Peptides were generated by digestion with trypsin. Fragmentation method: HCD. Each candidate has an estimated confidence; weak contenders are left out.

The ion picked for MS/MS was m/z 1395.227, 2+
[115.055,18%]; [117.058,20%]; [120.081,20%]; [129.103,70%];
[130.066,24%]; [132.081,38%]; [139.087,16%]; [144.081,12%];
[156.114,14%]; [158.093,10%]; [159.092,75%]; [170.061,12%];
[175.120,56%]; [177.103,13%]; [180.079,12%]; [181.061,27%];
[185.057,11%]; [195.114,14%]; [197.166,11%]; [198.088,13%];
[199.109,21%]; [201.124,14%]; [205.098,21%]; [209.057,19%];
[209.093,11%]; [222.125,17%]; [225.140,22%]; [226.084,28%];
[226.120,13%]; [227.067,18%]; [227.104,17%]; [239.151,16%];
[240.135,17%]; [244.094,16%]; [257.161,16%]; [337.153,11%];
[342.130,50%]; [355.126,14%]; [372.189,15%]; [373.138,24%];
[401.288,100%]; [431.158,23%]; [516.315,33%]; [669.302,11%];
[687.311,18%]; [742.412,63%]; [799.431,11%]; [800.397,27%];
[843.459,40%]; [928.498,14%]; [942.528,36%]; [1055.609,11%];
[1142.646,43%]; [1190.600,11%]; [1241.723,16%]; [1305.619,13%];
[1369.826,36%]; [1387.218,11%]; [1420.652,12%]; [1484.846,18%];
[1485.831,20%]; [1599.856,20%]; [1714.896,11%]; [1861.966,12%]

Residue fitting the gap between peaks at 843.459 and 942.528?
The gap is 99.069, which matches valine (V), residue mass 99.068.

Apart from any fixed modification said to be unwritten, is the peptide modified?
No.

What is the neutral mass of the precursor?
2788.439 Da, obtained as 2 × (m/z − 1.00728).

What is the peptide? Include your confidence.
KQDEWIKFDDDKVSIVTPEDILR (very strong)

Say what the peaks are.
* 175.120 = y1+
* 401.288 = y3+
* 516.315 = y4+
* 742.412 = y6+
* 843.459 = y7+
* 942.528 = y8+
* 1055.609 = y9+
* 1142.646 = y10+
* 1241.723 = y11+
* 1369.826 = y12+
* 1484.846 = y13+
* 1599.856 = y14+
* 1714.896 = y15+
* 1861.966 = y16+
* 257.161 = b2+
* 372.189 = b3+
* 687.311 = b5+
* 800.397 = b6+
* 928.498 = b7+
* 1190.600 = b9+
* 1305.619 = b10+
* 1420.652 = b11+
* 158.093 = y1-NH3+
* 239.151 = b2-H2O+
* 240.135 = b2-NH3+
* 669.302 = b5-H2O+
* 199.109 = internal TP
* 201.124 = internal SI
* 209.093 = internal PE-H2O
* 227.104 = internal PE
* 244.094 = internal QD
* 342.130 = internal PED
* 355.126 = internal QDE-H2O
* 373.138 = internal QDE
* 431.158 = internal DEW
* 120.081 = imm. F
* 159.092 = imm. W

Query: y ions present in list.
y1, y3, y4, y6, y7, y8, y9, y10, y11, y12, y13, y14, y15 and y16.

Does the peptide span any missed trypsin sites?
Number missed: 3, directly after K1, K7 and K12.